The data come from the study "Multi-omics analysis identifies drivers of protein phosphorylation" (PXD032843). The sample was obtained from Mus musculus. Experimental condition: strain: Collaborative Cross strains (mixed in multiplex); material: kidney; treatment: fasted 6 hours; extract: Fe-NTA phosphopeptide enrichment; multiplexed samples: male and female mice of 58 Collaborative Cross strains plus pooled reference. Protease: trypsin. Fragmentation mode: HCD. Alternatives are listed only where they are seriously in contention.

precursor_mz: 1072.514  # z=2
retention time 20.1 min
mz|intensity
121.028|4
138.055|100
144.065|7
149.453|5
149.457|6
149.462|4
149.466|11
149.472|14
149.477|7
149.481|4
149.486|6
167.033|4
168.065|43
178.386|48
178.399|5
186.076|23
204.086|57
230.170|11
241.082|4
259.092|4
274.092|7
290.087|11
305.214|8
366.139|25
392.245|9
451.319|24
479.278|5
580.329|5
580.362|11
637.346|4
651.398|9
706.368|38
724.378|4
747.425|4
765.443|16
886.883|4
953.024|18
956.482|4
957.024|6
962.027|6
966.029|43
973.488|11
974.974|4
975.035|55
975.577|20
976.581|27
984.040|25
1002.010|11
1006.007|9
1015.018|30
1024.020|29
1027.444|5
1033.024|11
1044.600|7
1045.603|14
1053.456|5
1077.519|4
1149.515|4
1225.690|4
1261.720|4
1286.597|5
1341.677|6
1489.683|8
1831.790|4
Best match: [+304.2071]-SSTGS[+79.9663]PTS[+79.9663]PINAEK[+304.2071], probability 50% or [+304.2071]-SSTGSPT[+79.9663]S[+79.9663]PINAEK[+304.2071], probability 45%
Observed mass: 2143.013 Da
Explained peaks under the best match:
- y1, 451.319
- y2, 580.362
- y3, 651.398
- y4, 765.443
- y6, 975.577
- b1, 392.245
- b2, 479.278
- b3, 580.329
- b4, 637.346
- y4-18, 747.425
- y7-98, 1044.600
- b5-98, 706.368
- whole tag, 305.214